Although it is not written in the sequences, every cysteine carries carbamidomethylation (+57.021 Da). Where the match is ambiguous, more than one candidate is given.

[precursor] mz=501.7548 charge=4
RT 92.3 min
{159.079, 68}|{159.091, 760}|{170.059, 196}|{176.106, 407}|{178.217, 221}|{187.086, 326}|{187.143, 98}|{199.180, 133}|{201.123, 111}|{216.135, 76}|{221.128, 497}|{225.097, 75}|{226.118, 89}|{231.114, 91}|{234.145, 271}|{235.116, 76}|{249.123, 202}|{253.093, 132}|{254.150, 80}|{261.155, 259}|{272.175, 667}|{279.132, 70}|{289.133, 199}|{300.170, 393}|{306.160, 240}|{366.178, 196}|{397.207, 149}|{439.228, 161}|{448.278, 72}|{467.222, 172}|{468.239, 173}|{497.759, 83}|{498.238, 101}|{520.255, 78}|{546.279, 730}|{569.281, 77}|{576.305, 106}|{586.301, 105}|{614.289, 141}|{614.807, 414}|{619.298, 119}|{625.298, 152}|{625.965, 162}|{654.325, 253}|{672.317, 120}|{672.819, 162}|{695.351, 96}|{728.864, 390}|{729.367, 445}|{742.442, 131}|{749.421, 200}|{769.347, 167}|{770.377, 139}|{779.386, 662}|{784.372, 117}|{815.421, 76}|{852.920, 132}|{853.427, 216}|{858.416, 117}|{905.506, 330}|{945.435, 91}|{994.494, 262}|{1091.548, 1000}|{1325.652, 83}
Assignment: LWFTLDHPPKDWAYSK
Chance of being right: 0.99
Also possible: -
Modified residues: none | Formula: C98H134N22O24 | Precursor error: -2.0 ppm | Explained intensity: 65% | Bond coverage: 12 of 15 | Source protein: NADH-cytochrome b5 reductase 1 (CYB5R1, Q9UHQ9) | Taxon: Homo sapiens
Peaks accounted for: imm W (159.091), y2-H2O (216.135), int FT-CO (221.128), int DH-CO (225.097), int FT-H2O (231.114), y2 (234.145), int HP (235.116), int FT (249.123), int DH (253.093), a2 (272.175), b2 (300.170), int LDH (366.178), y3 (397.207), int TLDH (467.222), y4 (468.239), y9^2 (546.279), y10^2 (614.807), y5 (654.325), y11^2 (672.317), y11^2 M+1 (672.819), int PPKDWA (695.351), y12^2 (728.864), y12^2 M+1 (729.367), y6 (769.347), y13-H2O^2 (770.377), y13^2 (779.386), y14^2 (852.920), y14^2 M+1 (853.427), y8 (994.494), y9 (1091.548)

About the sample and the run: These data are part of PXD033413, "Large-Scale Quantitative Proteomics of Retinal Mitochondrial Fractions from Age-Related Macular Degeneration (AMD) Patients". Source species: Homo sapiens. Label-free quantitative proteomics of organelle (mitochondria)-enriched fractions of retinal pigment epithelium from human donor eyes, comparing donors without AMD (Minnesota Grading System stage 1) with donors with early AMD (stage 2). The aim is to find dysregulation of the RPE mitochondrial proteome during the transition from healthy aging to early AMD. Recorded for this sample: material: retinal pigment epithelium, organelle-enriched fraction; clinical group: no AMD (Minnesota Grading System stage 1). Digested with trypsin. Data acquired on Orbitrap Fusion Lumos.